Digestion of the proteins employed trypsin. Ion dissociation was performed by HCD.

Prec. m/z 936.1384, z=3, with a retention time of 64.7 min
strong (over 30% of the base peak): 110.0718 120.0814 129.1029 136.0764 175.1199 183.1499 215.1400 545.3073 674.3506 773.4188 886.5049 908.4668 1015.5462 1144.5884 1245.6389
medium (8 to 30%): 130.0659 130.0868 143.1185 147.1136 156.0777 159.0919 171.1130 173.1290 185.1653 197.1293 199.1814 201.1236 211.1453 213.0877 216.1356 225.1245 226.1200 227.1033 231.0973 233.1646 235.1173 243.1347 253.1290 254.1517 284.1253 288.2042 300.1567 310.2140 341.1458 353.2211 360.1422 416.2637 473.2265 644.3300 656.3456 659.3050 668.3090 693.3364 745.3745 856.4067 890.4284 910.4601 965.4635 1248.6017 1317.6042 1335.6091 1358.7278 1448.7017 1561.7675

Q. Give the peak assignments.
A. y1 +R (175.1199); y2 +I (288.2042); y3 +Q (416.2637); y4 +E (545.3073); y5 +E (674.3506); y6 +V (773.4188); y7 +L (886.5049); y8 +E (1015.5462); y9 +E (1144.5884); y10 +T (1245.6389); y11 +I (1358.7278); b2 +SK (216.1356); b6 (644.3300); b7 +T (745.3745); b9 +YG (965.4635); b13 (1335.6091); b13(2+) (668.3090); b14 +L (1448.7017); y5-18 (656.3456); b8-18 (890.4284); b13-18 (1317.6042); b13-18(2+) (659.3050); internal-SL-28 (173.1290); internal-IT-18 (197.1293); internal-SL (201.1236); internal-TE-18 (213.0877); internal-IT (215.1400); internal-EL-18 (225.1245); internal-GPA (226.1200); internal-TE (231.0973); internal-EL (243.1347); internal-PAD (284.1253); internal-GPAD (341.1458); internal-TEE (360.1422); internal-ITEE (473.2265); immonium Y (136.0764)

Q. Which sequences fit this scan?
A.
1) SKLDEATYGPADSLITEELVEEQIR, probability 0.99

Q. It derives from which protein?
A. Lipoxygenase (CFC21_075492, A0A9R1KXE3), residues 451 to 475; it is shared, with other genes numbering 1.

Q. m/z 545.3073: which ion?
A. Peak m/z 545.3073 -> y4: the last 4 residues (EQIR), charge 1+.

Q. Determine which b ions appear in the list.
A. b2, b6, b7, b9, b13 and b14.